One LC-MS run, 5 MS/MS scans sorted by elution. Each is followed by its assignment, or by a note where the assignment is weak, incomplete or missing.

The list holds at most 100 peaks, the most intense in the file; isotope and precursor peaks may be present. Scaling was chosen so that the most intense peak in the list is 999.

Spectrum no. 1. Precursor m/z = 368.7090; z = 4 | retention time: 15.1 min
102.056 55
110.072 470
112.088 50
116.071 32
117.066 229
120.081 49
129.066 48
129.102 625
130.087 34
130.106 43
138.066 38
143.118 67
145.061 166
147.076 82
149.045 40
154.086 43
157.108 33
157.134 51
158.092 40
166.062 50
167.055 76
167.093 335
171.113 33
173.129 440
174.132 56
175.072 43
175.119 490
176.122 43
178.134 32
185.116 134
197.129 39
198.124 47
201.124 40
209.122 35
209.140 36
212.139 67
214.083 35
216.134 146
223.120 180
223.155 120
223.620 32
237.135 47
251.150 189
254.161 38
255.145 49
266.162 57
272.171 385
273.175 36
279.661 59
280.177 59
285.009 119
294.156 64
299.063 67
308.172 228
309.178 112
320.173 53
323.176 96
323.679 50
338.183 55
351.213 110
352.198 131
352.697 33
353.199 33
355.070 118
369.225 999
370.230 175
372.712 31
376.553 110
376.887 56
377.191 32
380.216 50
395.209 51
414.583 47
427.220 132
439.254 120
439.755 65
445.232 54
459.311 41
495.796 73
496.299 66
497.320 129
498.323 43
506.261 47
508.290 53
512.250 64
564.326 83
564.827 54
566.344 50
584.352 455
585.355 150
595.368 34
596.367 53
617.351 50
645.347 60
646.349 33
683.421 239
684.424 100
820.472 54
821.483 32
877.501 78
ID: GSSLHLH[Carbamidomethyl]VSKPPR (confidence 0.75); alternatively something unlisted (confidence 0.25)
Identified fragments: 175.119: y1 | 272.171: y2 | 185.116: y3 2+ | 497.320: y4 | 584.352: y5 | 683.421: y6 | 877.501: y7 | 439.254: y7 2+ | 495.796: y8 2+ | 564.326: y9 2+ | 376.553: y9 3+ | 145.061: b2 | 395.209: b7 2+ | 157.108: y1-H2O | 158.092: y1-NH3 | 254.161: y2-H2O | 255.145: y2-NH3 | 351.213: y3-H2O | 352.198: y3-NH3 | 566.344: y5-H2O | 214.083: b3-H2O | 117.066: a2 | 320.173: SLH-H2O internal | 338.183: SLH internal | 445.232: HLH[Carbamidomethyl] internal | 110.072: immonium H | 112.088: immonium R-NH3 | 176.122: y1 iso1 | 273.175: y2 iso1 | 353.199: y3-NH3 iso1 | 376.887: y9 3+ iso1 | 439.755: y7 2+ iso1 | 496.299: y8 2+ iso1 | 498.323: y4 iso1 | 564.827: y9 2+ iso1 | 585.355: y5 iso1 | 684.424: y6 iso1

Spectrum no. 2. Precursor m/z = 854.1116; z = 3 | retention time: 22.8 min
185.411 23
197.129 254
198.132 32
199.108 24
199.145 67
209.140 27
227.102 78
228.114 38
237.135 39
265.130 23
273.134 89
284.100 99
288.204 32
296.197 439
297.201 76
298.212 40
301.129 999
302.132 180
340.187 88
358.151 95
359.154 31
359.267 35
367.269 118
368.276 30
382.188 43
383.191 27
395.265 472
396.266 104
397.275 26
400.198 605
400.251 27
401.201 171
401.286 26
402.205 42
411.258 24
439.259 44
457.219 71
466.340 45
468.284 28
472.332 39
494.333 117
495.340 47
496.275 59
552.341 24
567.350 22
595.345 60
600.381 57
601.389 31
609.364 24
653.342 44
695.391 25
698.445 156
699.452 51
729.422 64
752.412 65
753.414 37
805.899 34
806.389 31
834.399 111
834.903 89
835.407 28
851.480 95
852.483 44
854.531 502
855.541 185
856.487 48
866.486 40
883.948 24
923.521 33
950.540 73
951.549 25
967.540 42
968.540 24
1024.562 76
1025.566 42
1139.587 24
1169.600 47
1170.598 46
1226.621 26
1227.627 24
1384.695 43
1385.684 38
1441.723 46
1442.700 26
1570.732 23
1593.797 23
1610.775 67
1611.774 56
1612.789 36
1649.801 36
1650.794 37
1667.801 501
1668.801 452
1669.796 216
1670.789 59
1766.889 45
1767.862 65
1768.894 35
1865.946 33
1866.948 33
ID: YHVPVVVVPEGSASD[Carbamidomethyl]THEQAILR (confidence 0.60); alternatively YHVPVVVVPE[Carbamidomethyl]GSASDTHEQAILR (confidence 0.05); alternatively YHVPVVVVPEGSASDTH[Carbamidomethyl]EQAILR (confidence 0.05); alternatively something unlisted (confidence 0.30)
Identified fragments for the first candidate: 288.204: y2 | 401.286: y3 | 472.332: y4 | 600.381: y5 | 729.422: y6 | 866.486: y7 | 967.540: y8 | 1139.587: y9 | 1226.621: y10 | 1384.695: y12 | 1441.723: y13 | 1570.732: y14 | 1667.801: y15 | 834.399: y15 2+ | 1766.889: y16 | 883.948: y16 2+ | 1865.946: y17 | 301.129: b2 | 400.198: b3 | 695.391: b6 | 1593.797: b15 | 1649.801: y15-H2O | 382.188: b3-H2O | 273.134: a2 | 197.129: VP internal | 199.108: PE-CO internal | 199.145: VV internal | 209.140: HV-CO internal | 227.102: PE internal | 237.135: HV internal | 296.197: VPV internal | 298.212: VVV internal | 395.265: VPVV internal | 494.333: PVVVV internal | 198.132: VP internal iso1 | 297.201: VPV internal iso1 | 302.132: b2 iso1 | 396.266: VPVV internal iso1 | 401.201: b3 iso1 | 402.205: b3 iso2 | 495.340: PVVVV internal iso1 | 601.389: y5 iso1 | 834.903: y15 2+ iso1 | 835.407: y15 2+ iso2 | 968.540: y8 iso1 | 1227.627: y10 iso1 | 1650.794: y15-H2O iso1 | 1668.801: y15 iso1 | 1669.796: y15 iso2 | 1670.789: y15 iso3 | 1866.948: y17 iso1

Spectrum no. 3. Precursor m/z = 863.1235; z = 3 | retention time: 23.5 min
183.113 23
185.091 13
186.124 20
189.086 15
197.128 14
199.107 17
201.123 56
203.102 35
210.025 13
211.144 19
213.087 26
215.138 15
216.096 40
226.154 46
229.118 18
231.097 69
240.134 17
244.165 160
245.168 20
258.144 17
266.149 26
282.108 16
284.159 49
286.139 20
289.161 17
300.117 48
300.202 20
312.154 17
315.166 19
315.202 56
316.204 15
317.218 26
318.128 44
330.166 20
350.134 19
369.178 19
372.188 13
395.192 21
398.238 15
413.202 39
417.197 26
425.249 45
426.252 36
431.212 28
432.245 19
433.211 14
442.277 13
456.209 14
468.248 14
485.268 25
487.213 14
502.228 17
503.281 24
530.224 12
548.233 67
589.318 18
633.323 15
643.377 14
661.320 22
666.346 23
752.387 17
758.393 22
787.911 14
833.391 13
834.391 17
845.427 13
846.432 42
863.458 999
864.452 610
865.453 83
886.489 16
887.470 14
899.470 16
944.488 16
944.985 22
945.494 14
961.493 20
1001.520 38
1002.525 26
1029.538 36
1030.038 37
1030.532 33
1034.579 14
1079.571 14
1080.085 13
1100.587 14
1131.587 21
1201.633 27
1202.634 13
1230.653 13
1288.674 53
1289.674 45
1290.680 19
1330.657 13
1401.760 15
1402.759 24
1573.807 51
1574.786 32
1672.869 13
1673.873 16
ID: ISTEVGITNVD[Carbamidomethyl]LSTVDKDQSIAPK (confidence 0.90)
Identified fragments: 244.165: y2 | 315.202: y3 | 643.377: y6 | 758.393: y7 | 886.489: y8 | 1001.520: y9 | 1100.587: y10 | 1201.633: y11 | 1288.674: y12 | 1401.760: y13 | 1573.807: y14 | 1672.869: y15 | 944.488: y17 2+ | 1029.538: y19 2+ | 201.123: b2 | 431.212: b4 | 226.154: y2-H2O | 183.113: b2-H2O | 284.159: b3-H2O | 413.202: b4-H2O | 286.139: EVG internal | 300.117: STE-H2O internal | 312.154: TEV-H2O internal | 315.166: TNV internal | 318.128: STE internal | 330.166: TEV internal | 372.188: KDQ internal | 417.197: STEV internal | 487.213: TNVD[Carbamidomethyl] internal | 245.168: y2 iso1 | 316.204: y3 iso1 | 944.985: y17 2+ iso1 | 945.494: y17 2+ iso2 | 1002.525: y9 iso1 | 1030.038: y19 2+ iso1 | 1030.532: y19 2+ iso2 | 1202.634: y11 iso1 | 1289.674: y12 iso1 | 1290.680: y12 iso2 | 1402.759: y13 iso1 | 1673.873: y15 iso1

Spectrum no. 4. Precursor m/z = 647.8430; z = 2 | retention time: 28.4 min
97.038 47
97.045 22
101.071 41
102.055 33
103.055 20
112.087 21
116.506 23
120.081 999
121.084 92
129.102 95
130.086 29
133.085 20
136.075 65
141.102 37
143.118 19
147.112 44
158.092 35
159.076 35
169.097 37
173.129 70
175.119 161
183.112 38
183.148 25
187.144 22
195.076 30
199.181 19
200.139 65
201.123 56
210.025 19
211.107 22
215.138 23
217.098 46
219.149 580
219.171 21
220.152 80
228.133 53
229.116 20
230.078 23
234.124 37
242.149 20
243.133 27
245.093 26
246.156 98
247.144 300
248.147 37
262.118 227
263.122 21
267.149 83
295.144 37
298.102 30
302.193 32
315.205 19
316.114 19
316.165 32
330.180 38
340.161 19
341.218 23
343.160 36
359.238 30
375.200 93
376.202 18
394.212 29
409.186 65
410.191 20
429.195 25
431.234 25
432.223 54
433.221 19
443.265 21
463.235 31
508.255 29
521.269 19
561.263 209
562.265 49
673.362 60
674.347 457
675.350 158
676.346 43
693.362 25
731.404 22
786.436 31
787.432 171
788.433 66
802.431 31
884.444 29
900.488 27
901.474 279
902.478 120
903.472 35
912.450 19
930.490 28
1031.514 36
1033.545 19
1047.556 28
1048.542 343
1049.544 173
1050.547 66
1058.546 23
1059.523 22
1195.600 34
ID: VFFNILE[Carbamidomethyl]EAR (confidence 0.45); alternatively VFFNILEE[Carbamidomethyl]AR (confidence 0.30); alternatively something unlisted (confidence 0.25)
Identified fragments for the first candidate: 175.119: y1 | 246.156: y2 | 375.200: y3 | 561.263: y4 | 674.347: y5 | 787.432: y6 | 901.474: y7 | 1048.542: y8 | 1195.600: y9 | 247.144: b2 | 394.212: b3 | 508.255: b4 | 158.092: y1-NH3 | 884.444: y7-NH3 | 1031.514: b8-H2O | 219.149: a2 | 200.139: NI-CO internal | 228.133: NI internal | 234.124: FN-CO internal | 262.118: FN internal | 267.149: FF-CO internal | 295.144: FF internal | 298.102: E[Carbamidomethyl]E-H2O internal | 316.114: E[Carbamidomethyl]E internal | 341.218: NIL internal | 409.186: FFN internal | 429.195: LE[Carbamidomethyl]E internal | 102.055: immonium E | 112.087: immonium R-NH3 | 120.081: immonium F | 121.084: immonium F iso1 | 220.152: a2 iso1 | 248.147: b2 iso1 | 263.122: FN internal iso1 | 376.202: y3 iso1 | 410.191: FFN internal iso1 | 562.265: y4 iso1 | 675.350: y5 iso1 | 788.433: y6 iso1 | 902.478: y7 iso1 | 1049.544: y8 iso1 | 1050.547: y8 iso2

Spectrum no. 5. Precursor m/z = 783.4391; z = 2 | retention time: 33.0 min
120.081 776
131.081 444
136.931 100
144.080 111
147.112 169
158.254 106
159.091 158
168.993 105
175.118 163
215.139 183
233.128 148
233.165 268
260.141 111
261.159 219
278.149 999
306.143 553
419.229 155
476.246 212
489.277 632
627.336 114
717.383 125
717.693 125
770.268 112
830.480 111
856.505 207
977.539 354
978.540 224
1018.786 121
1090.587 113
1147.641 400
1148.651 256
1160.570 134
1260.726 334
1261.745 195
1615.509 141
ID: [Carbamidomethyl]-TFIGIFLIDGVTGR (confidence 0.60); alternatively something unlisted (confidence 0.40)
Identified fragments: 175.118: y1 | 489.277: y5 | 717.383: y7 | 830.480: y8 | 977.539: y9 | 1147.641: y11 | 1260.726: y12 | 306.143: b2 | 419.229: b3 | 476.246: b4 | 131.081: a1 | 278.149: a2 | 233.165: FI-CO internal | 261.159: FI internal | 120.081: immonium F | 978.540: y9 iso1 | 1148.651: y11 iso1

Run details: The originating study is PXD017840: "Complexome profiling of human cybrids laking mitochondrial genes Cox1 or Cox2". Sample: Homo sapiens. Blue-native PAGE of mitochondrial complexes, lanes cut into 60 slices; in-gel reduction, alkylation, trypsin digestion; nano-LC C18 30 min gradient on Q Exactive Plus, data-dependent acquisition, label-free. Sample conditions: run type: fraction series; strain: 143B osteosarcoma-derived cybrid; genotype: lacking mitochondrial MT-CO1 (Cox1); extract: blue-native gel slice, in-gel tryptic digest; fraction: 30. The sample was digested using trypsin. Fragmentation: HCD.